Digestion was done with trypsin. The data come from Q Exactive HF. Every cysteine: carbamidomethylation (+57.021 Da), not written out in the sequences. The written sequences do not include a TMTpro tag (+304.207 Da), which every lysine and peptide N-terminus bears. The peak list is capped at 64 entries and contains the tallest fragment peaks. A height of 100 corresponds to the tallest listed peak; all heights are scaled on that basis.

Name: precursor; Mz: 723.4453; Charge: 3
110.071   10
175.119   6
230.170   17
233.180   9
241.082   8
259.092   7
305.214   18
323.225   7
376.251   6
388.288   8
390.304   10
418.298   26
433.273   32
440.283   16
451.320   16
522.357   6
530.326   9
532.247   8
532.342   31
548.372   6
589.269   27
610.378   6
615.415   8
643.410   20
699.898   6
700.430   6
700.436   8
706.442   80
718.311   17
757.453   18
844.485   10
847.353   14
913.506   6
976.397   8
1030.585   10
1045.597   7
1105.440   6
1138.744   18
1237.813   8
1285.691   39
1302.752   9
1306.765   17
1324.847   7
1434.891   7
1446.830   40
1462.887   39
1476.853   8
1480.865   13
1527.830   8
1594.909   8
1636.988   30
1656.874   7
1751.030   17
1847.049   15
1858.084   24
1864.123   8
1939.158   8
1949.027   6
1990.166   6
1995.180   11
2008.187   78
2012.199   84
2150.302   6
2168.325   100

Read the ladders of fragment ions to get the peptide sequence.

In neutral form, the 3+ precursor at m/z 723.4453 has a mass of 2167.314 Da.

y ions in order from the C-terminus, measured from water plus a proton (19.018):
y1 451.320: +432.302 = K(+304.21)
y2 522.357: +71.037 = A
y4 706.442: +184.085 = possibly P + S (order not shown)
y5 1138.744: +432.302 = K(+304.21)
y6 1237.813: +99.069 = V
y7 1324.847: +87.034 = S
y(n) 1636.988: +312.141 = residues not identified by this step
y(n) 1751.030: +114.042 = N
Between the last y ion and the whole peptide (MH+): 417.29 = L/I with the terminal +304.21

b series, read from the N-terminus, beginning at a proton (1.007):
b1 418.298: +417.291 = L/I with the terminal +304.21
b2 532.342: +114.044 = N
b4 757.453: +225.111 = possibly P + Q (order not shown)
b5 844.485: +87.032 = S
b7 1030.585: +186.100 = possibly S + V (order not shown)
b8 1462.887: +432.302 = K(+304.21)

That gives LN{225.111}SSVK{184.085}AK; these steps do not settle the rest. L = Leu or Ile.

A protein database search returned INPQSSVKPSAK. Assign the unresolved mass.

Gap 225.111 -> PQ (225.111)
Gap 184.085 -> PS (184.085)
The whole peptide comes to 2167.315 Da, against 2167.314 measured.

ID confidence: 0.99
Peak labels:
2168.325 precursor
706.442 y4
1462.887 b8
532.342 b2
1636.988 y10
418.298 b1
757.453 b4
1138.744 y5
305.214 intact tag
1751.030 y11
451.320 y1
390.304 a1
844.485 b5
1030.585 b7
1237.813 y6
1434.891 a8
1324.847 y7
913.506 b6-H2O
522.357 y2